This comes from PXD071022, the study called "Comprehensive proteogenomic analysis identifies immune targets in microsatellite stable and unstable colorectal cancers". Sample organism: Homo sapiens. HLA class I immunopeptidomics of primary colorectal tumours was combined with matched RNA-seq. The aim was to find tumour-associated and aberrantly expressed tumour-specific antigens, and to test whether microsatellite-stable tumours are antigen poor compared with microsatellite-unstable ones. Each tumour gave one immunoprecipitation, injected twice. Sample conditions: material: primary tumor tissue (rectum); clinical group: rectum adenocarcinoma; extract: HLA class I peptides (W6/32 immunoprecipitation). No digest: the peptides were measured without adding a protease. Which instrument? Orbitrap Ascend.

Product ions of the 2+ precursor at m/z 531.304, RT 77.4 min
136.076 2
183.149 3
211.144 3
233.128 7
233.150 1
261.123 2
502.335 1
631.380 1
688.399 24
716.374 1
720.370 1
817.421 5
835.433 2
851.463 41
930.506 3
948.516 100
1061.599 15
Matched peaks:
* 233.150 = y2
* 502.335 = y4
* 631.380 = y5
* 688.399 = y6
* 851.463 = y7
* 948.516 = y8
* 211.144 = b2
* 716.374 = b6
* 930.506 = b8
* 183.149 = a2
* 1061.599 = prec
* 233.128 = int(PY-CO)
* 261.123 = int(PY)
* 136.076 = imm Y
Rank 1: IPYGERITL
Assignment confidence: 0.99
Runners-up: none in contention
PTMs: none | Chemical formula: C49H80N12O14 | Bond coverage: 8 of 8 | Protein: YLP motif-containing protein 1 (YLPM1, P49750) | Taxon: Homo sapiens | Order not fixed by the main ion series: none